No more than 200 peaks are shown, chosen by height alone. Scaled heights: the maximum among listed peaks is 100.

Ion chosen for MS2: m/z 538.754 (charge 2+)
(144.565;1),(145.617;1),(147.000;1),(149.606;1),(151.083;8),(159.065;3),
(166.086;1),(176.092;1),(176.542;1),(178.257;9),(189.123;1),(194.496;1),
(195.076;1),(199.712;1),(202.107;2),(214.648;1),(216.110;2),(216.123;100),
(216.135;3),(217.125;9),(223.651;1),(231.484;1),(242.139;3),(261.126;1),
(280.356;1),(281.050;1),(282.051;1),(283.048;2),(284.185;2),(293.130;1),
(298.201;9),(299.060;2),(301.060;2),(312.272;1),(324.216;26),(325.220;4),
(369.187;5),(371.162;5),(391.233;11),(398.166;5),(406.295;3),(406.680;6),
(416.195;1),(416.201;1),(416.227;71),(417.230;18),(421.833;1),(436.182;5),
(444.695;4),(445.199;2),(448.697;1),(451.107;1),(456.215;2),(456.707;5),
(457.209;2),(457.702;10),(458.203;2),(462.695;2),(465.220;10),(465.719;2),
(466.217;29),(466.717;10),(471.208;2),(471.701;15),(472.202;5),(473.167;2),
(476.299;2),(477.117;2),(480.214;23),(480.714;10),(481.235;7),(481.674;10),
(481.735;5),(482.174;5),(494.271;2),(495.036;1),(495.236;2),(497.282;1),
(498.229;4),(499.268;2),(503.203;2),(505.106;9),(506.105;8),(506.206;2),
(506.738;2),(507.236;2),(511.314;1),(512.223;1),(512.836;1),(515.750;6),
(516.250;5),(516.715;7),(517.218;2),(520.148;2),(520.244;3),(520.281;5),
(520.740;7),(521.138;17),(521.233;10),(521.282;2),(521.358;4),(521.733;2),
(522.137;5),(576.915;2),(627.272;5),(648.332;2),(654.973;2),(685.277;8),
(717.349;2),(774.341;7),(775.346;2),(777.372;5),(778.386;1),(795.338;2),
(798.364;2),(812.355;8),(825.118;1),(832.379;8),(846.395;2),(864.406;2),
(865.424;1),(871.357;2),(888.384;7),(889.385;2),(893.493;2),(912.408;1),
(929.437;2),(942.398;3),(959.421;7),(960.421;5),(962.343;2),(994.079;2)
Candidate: FPDREENAV - confident
PTMs: none
Elemental formula: C46H69N13O17
Theoretical neutral mass: 1075.4934 Da
Matched intensity: 19%
Protein: Vigilin (HDLBP, Q00341)
Location: 909-917
Organism: Homo sapiens
Observed mass: 1075.493 Da
Order taken from the database: R4-E6
Fragment matches: {"189.123": "y2", "436.182": "b7-NH3++", "444.695": "b7++", "445.199": "b7++ M+1", "456.215": "y8-H2O++", "456.707": "y8-NH3++", "457.209": "y8-NH3++ M+1", "465.220": "y8++", "465.719": "y8++ M+1", "471.208": "b8-H2O++", "471.701": "b8-NH3++", "472.202": "b8-NH3++ M+1", "480.214": "b8++", "480.714": "b8++ M+1", "717.349": "y6", "774.341": "b6", "775.346": "b6 M+1", "832.379": "y7", "871.357": "b7-NH3", "888.384": "b7", "889.385": "b7 M+1", "912.408": "y8-NH3", "929.437": "y8", "942.398": "b8-NH3", "959.421": "b8", "960.421": "b8 M+1"}
Likely interfering peptide: NPSEQEPKF, 2+, precursor 538.26. Ions: y1 166.086, y3 391.233, y5 648.332, b6 685.277, y6 777.372, y7 864.406

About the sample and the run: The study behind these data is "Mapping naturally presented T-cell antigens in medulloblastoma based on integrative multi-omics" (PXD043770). Source organism: Homo sapiens. Take into account that no protease digestion was applied to these peptides. Acquired on Orbitrap Fusion Lumos with CID.